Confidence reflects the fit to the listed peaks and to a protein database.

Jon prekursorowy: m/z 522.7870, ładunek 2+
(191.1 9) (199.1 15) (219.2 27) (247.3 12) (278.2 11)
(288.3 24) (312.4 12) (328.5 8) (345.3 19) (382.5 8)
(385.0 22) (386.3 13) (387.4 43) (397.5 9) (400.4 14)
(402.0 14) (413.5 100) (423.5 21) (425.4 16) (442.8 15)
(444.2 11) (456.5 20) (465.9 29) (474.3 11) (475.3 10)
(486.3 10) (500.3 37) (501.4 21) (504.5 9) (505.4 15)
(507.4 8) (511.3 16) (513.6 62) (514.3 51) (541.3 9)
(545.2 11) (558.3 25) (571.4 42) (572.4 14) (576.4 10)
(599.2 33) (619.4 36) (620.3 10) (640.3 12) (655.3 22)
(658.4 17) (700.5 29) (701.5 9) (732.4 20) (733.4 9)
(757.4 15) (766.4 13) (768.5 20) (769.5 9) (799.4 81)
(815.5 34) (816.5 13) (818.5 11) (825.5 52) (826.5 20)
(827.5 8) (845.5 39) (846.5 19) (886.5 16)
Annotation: 288.3: y2, 345.3: b4, 387.4: y3, 474.3: b5, 500.3: y4, 513.6: precursor-H2O++, 545.2: b6, 571.4: y5, 572.4: y5 iso1, 640.3: b7-H2O, 658.4: b7, 700.5: y6, 701.5: y6 iso1, 757.4: b8, 815.5: y7, 816.5: y7 iso1, 886.5: y8
Putative peptide: TGADEALVLR - 0.99
Molecular formula: C44H77N13O16 | Error: -1.6 ppm | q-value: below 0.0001

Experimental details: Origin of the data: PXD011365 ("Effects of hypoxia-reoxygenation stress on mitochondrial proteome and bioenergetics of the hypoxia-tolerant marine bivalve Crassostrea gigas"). Source organism: Magallana gigas. Recorded for this sample: material: gill mitochondria; extract: phosphoprotein-enriched mitochondrial proteins. Peptides were produced with trypsin as the protease. Fragments were measured at unit resolution, so match them within 0.5 m/z.